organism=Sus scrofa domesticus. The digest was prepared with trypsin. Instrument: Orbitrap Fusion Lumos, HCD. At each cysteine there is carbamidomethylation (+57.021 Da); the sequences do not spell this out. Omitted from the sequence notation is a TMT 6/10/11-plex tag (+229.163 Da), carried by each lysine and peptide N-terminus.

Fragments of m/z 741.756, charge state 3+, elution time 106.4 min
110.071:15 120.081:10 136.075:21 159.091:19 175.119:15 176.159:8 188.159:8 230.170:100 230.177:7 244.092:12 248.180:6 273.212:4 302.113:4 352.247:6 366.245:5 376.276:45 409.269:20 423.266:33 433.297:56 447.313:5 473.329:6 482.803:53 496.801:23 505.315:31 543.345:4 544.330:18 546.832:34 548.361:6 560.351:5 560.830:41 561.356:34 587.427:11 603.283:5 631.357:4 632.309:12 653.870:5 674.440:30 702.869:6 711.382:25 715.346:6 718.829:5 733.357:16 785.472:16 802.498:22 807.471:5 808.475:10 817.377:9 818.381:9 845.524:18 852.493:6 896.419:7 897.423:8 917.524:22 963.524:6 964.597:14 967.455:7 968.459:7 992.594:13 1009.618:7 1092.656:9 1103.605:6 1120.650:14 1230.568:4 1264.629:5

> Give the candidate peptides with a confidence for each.
KGSNFQWN[+0.9840]QLQGK, probability 0.99

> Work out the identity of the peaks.
Imm-F at 120.081, Imm-W at 159.091, intact tag at 230.170, internal N[+0.9840]Q at 244.092, internal WN[+0.9840] at 302.113, b3++ at 366.245, y1 at 376.276, b4++ at 423.266, y2 at 433.297, b5++ at 496.801, y3-H2O at 543.345, y3-NH3 at 544.330, b6++ at 560.830, y3 at 561.356, b1 at 587.427, b7++ at 653.870, y4 at 674.440, b8-NH3++ at 702.869, b8++ at 711.382, y5-NH3 at 785.472, y5 at 802.498, b4 at 845.524, y6 at 917.524, a5 at 964.597, b5 at 992.594, a6 at 1092.656, y7 at 1103.605, b6 at 1120.650

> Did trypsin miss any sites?
1, namely after K1.

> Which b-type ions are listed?
b1, b3, b4, b5, b6, b7 and b8.